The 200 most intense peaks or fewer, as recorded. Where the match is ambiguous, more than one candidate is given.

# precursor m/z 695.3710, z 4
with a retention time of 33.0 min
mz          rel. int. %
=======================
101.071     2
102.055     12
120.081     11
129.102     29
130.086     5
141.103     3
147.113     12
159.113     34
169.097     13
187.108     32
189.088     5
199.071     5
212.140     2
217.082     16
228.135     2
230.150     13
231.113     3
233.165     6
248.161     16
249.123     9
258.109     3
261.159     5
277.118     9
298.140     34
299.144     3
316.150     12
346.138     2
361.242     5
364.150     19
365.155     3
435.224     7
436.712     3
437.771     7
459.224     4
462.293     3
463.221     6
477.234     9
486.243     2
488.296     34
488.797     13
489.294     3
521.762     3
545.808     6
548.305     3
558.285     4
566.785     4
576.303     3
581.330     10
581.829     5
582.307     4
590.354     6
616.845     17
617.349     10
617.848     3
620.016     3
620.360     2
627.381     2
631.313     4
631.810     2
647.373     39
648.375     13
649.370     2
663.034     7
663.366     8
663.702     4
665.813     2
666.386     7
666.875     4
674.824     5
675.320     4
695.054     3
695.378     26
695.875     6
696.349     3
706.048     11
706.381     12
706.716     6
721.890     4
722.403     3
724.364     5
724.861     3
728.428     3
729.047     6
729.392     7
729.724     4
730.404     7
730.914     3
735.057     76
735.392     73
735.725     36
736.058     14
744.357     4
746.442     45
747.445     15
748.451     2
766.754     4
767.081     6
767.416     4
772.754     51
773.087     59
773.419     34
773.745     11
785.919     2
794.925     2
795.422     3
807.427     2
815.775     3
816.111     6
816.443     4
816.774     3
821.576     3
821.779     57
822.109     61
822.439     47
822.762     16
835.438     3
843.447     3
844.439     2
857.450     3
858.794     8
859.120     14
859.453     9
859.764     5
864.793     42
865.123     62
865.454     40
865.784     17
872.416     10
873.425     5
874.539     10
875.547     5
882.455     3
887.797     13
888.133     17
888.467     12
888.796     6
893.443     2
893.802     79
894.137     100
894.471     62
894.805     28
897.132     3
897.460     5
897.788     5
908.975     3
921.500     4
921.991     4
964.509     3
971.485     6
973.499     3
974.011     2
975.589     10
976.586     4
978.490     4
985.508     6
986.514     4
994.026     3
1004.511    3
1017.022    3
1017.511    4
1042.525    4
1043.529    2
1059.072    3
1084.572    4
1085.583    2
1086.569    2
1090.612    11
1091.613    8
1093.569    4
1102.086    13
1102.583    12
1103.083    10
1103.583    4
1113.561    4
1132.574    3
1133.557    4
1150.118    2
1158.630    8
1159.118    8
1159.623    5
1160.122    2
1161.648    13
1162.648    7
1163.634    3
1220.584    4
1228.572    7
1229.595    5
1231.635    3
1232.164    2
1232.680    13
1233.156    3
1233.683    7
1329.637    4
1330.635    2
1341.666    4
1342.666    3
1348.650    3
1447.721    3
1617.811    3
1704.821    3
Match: VSEFLSEERLEQVAADTKVGGATLTK
Confidence: 99%
Lower-ranked matches: none found
Molecular formula: C120H200N32O43
Matched intensity: 80%
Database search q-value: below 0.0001
Protein match: Malate dehydrogenase (mdh, F0RGC3)
Protein's organism: Cellulophaga lytica
Measured neutral mass: 2777.455 Da
Order not shown by the fragments: R9-L10, G21-A22
Labelled peaks: 101.071 (immonium Q), 102.055 (immonium E), 120.081 (immonium F), 129.102 (y1-H2O), 130.086 (y1-NH3), 147.113 (y1), 159.113 (a2), 169.097 (b2-H2O), 187.108 (b2), 189.088 (int SE-CO), 199.071 (int SE-H2O), 217.082 (int SE), 228.135 (int QV), 230.150 (y2-H2O), 233.165 (int FL-CO), 248.161 (y2), 249.123 (int EF-CO), 258.109 (int EQ), 261.159 (int FL), 277.118 (int EF), 298.140 (b3-H2O), 299.144 (b3-H2O M+1), 316.150 (b3), 346.138 (int SEF-H2O), 361.242 (y3), 364.150 (int SEF), 365.155 (int SEF M+1), 435.224 (a4), 437.771 (y9(2+)), 462.293 (y4), 463.221 (b4), 477.234 (int SEFL), 488.296 (y10(2+)), 488.797 (y10(2+) M+1), 545.808 (y11(2+)), 548.305 (a5), 558.285 (b5-H2O), 576.303 (b5), 581.330 (y12(2+)), 581.829 (y12(2+) M+1), 590.354 (y6), 616.845 (y13(2+)), 617.349 (y13(2+) M+1), 617.848 (y13(2+) M+2), 620.016 (y18(3+)), 647.373 (y7), 648.375 (y7 M+1), 663.034 (y19(3+)), 663.366 (y19(3+) M+1), 663.702 (y19(3+) M+2), 666.386 (y14(2+)), 706.048 (y20(3+)), 706.381 (y20(3+) M+1), 706.716 (y20(3+) M+2), 721.890 (y15-NH3(2+)), 724.364 (b12(2+)), 724.861 (b12(2+) M+1), 728.428 (y8-H2O), 730.404 (y15(2+)), 735.057 (y21(3+)), 735.392 (y21(3+) M+1), 735.725 (y21(3+) M+2), 736.058 (y21(3+) M+3), 746.442 (y8), 747.445 (y8 M+1), 748.451 (y8 M+2), 772.754 (y22(3+)), 773.087 (y22(3+) M+1), 773.419 (y22(3+) M+2), 785.919 (y16-H2O(2+)), 794.925 (y16(2+)), 795.422 (y16(2+) M+1), 821.779 (y23(3+)), 822.109 (y23(3+) M+1), 822.439 (y23(3+) M+2), 844.439 (b24(3+)), 864.793 (y24(3+)), 865.123 (y24(3+) M+1), 865.454 (y24(3+) M+2), 865.784 (y24(3+) M+3), 874.539 (y9), 875.547 (y9 M+1), 893.443 (b16-H2O(2+)), 893.802 (y25(3+)), 894.137 (y25(3+) M+1), 894.471 (y25(3+) M+2), 894.805 (y25(3+) M+3), 975.589 (y10), 976.586 (y10 M+1), 1017.022 (b18(2+)), 1090.612 (y11), 1091.613 (y11 M+1), 1093.569 (y21-NH3(2+)), 1102.086 (y21(2+)), 1102.583 (y21(2+) M+1), 1103.083 (y21(2+) M+2), 1103.583 (y21(2+) M+3), 1150.118 (y22-NH3(2+)), 1158.630 (y22(2+)), 1161.648 (y12), 1162.648 (y12 M+1), 1232.164 (y23(2+)), 1232.680 (y13), 1233.683 (y13 M+1), 1447.721 (b12), 1617.811 (b14)

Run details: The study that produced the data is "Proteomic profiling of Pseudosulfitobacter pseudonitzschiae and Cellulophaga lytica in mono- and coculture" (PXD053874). Species listed for the study: Cellulophaga lytica and Pseudosulfitobacter pseudonitzschiae. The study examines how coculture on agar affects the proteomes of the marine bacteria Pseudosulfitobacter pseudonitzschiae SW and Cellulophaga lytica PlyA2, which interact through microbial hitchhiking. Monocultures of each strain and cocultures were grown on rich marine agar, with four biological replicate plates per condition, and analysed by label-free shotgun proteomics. Conditions of this sample: material: cells from agar colonies; medium: RMAR agar (1.2% agar). Proteins were subjected to digestion with trypsin. Instrument used: Orbitrap Exploris 480. Fragmentation used: HCD.